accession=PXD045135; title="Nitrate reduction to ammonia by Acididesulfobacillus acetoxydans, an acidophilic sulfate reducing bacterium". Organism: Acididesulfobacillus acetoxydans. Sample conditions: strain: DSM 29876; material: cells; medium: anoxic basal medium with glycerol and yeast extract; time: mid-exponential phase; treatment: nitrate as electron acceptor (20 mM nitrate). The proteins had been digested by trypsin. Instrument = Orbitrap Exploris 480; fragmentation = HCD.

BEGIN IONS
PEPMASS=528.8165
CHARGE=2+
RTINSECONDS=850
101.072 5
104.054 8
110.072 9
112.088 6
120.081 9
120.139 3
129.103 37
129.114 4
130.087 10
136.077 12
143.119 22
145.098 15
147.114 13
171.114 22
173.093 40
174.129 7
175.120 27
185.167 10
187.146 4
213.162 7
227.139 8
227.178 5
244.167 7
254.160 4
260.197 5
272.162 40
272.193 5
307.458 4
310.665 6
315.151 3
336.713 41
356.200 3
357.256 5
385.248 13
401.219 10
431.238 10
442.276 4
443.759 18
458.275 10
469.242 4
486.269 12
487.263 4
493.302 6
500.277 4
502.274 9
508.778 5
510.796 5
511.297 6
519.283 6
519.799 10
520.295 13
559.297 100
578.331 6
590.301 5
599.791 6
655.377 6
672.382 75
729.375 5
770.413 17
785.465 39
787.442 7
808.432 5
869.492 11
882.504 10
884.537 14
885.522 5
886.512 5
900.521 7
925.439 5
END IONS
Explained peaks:
- 559.297: y7
- 672.382: y8
- 173.093: b2
- 272.162: b3
- 785.465: y9
- 175.120: y1
- 143.119: internal AV-CO
- 171.114: internal AV
- 145.098: a2
- 884.537: y10
- 520.295: p-NH3^2
- 385.248: b4
- 431.238: y5
- 882.504: b11
- 185.167: internal VI-CO
- 502.274: y6
- 244.167: a3
- 213.162: internal VI
- 112.088: imm. R-NH3
- 227.178: internal IL
- 129.114: imm. R
Ranked matches:
1) TAVILGAGGAAR [99%]
PTMs: none
Theoretical neutral mass: 1055.6087 Da
Cleavages seen: 7 of 11
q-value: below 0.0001
Protein match: Multifunctional fusion protein (aroK, A0A8S0WYP1)
Position in protein: 121-132